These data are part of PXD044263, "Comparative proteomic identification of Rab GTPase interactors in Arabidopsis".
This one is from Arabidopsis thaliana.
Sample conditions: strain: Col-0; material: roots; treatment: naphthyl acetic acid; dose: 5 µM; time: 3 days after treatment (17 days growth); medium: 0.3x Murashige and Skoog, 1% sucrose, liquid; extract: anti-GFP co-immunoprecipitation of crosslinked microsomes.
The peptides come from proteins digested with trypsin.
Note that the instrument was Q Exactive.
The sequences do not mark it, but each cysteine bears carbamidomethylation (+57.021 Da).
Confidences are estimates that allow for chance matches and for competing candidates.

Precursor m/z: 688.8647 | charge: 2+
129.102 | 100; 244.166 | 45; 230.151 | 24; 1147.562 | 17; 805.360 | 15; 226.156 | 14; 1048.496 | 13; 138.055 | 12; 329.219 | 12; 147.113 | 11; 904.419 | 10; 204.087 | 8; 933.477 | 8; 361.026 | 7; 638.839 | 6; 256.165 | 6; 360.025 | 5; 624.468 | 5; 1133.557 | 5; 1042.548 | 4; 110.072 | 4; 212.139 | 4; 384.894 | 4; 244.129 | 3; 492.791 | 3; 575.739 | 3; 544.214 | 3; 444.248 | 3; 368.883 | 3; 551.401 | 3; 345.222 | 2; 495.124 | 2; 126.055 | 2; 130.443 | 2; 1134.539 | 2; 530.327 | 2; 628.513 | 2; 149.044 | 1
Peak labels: y1-H2O at 129.102; y2 at 244.166; b2 at 230.151; y10 at 1147.562; y2-H2O at 226.156; y9 at 1048.496; b3 at 329.219; y1 at 147.113; b8 at 904.419; y8 at 933.477; b10 at 1133.557; b2-H2O at 212.139; int DK at 244.129; b4 at 444.248; y5 at 530.327
Putative peptide: TKVDKDCGTKPK [0.99]
Modifications: only the fixed ones | Calculated mass: 1375.7129 Da | Mass error: +1.4 ppm | Share of listed intensity explained: 72% | Bonds covered: 7 of 11 | Neutral mass: 1375.715 Da | Order taken from the database: T1-K2, K5-C7, T9-K10